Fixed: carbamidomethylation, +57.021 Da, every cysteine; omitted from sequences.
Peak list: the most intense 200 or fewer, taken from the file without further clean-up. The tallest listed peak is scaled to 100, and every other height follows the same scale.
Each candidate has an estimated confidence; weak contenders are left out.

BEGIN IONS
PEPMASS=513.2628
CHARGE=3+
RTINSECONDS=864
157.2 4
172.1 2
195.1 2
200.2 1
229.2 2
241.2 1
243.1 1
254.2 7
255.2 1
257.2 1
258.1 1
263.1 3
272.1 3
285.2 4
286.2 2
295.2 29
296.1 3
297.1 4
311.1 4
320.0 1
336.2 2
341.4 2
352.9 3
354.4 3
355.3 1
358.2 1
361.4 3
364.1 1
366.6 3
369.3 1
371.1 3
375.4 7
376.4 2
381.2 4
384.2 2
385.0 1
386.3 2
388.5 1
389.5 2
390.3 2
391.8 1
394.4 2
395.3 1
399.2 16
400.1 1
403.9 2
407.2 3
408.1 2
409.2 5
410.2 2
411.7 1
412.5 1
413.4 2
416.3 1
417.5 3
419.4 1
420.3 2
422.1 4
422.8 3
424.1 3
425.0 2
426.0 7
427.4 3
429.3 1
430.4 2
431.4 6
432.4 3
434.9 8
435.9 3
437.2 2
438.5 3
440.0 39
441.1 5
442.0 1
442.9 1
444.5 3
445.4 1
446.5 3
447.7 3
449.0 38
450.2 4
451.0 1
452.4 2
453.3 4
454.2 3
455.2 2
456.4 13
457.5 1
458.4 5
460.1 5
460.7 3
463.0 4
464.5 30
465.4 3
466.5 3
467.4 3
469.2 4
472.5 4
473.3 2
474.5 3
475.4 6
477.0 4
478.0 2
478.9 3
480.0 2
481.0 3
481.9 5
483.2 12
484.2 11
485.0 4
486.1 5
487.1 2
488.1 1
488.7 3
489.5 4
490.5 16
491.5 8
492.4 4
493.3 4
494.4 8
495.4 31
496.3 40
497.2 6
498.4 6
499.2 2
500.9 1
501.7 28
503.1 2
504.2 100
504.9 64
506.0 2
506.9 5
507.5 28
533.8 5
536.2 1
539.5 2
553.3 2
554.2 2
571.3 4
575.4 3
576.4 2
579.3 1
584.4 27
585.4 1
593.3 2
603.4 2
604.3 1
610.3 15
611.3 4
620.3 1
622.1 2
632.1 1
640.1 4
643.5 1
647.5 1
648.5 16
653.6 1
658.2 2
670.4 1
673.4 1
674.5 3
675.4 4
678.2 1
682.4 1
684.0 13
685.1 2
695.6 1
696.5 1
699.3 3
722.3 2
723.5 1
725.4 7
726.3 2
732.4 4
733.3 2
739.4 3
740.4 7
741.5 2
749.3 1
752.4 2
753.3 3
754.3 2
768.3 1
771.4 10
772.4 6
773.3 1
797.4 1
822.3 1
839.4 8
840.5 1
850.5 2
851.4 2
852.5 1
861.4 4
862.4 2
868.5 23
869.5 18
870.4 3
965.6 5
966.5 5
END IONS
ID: GNAKTVKNDNSSRF, probability 0.99
Mods: none | Elemental formula: C63H104N22O23 | Precursor mass error: +1.4 ppm | Backbone bonds with an ion: 9 of 13 | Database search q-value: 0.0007 | Neutral mass: 1536.767 Da
Peaks accounted for: 409.2 -> y3 +SRF | 496.3 -> y4 +S | 610.3 -> y5 +N | 725.4 -> y6 +D | 839.4 -> y7 +N | 584.4 -> y10^2 +TVK | 648.5 -> y11^2 +K | 684.0 -> y12^2 +A | 571.3 -> b6 | 699.3 -> b7 +K | 507.5 -> precursor-H2O^3 | 410.2 -> y3 iso1 | 497.2 -> y4 iso1 | 611.3 -> y5 iso1 | 726.3 -> y6 iso1 | 840.5 -> y7 iso1

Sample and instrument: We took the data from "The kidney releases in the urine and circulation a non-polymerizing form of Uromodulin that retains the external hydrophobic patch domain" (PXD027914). Species: Homo sapiens. Recorded for this sample: method: Orbitrap Fusion Lumos, chymotrypsin digest, CID. Cleavage enzyme: chymotrypsin. Fragmentation mode: CID. Fragment m/z values are accurate only to about 0.5.